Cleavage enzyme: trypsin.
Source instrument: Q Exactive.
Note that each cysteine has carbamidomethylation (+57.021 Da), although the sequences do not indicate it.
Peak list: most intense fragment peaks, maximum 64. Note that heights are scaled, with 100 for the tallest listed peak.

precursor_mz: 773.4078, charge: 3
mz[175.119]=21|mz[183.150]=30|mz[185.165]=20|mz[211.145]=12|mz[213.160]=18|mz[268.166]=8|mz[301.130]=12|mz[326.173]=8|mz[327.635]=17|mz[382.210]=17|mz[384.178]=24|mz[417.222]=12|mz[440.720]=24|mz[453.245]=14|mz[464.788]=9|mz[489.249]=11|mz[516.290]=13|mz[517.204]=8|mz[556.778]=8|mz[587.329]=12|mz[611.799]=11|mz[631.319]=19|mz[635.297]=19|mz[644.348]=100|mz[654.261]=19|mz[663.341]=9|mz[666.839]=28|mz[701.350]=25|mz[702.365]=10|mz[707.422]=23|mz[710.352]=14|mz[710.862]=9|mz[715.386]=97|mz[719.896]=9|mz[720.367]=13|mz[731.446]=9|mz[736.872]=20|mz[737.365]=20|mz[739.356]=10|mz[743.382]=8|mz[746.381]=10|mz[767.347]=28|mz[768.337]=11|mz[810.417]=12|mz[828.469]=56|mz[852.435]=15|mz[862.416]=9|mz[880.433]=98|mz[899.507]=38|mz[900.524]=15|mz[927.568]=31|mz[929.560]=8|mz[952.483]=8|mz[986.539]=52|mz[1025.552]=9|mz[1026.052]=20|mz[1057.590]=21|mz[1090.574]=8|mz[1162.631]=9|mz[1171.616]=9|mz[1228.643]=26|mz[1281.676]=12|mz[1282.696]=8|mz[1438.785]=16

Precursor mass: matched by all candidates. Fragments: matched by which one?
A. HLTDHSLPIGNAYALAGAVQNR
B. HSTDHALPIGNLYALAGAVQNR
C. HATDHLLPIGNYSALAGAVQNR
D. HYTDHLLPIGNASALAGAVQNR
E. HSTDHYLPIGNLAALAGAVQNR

D, sequence HYTDHLLPIGNASALAGAVQNR. Looking at matched b and y ions, we get 9 for A, 9 for B, 11 for C, 26 for D and 9 for E.

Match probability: 0.99
Labelled peaks:
644.35	y6
880.43	b7
715.39	y7
828.47	y8
986.54	y10
899.51	y9
183.15	int. LP-CO
767.35	b6
666.84	b12 2+
1228.64	y13
701.35	b13-H2O 2+
384.18	b6 2+
440.72	b7 2+
175.12	y1
737.37	b14-NH3 2+
736.87	b14-H2O 2+
654.26	b5
631.32	b11 2+
327.64	b5 2+
382.21	int. PIGN
1438.79	y15
852.44	a7
710.35	b13 2+
453.25	int. PIGNA
516.29	y4
301.13	b2
211.15	int. LP
587.33	y5
417.22	y3
489.25	b8 2+
739.36	a6
1171.62	y12
862.42	b7-H2O
719.90	y15 2+
517.20	b4
1090.57	b9
268.17	int. PIG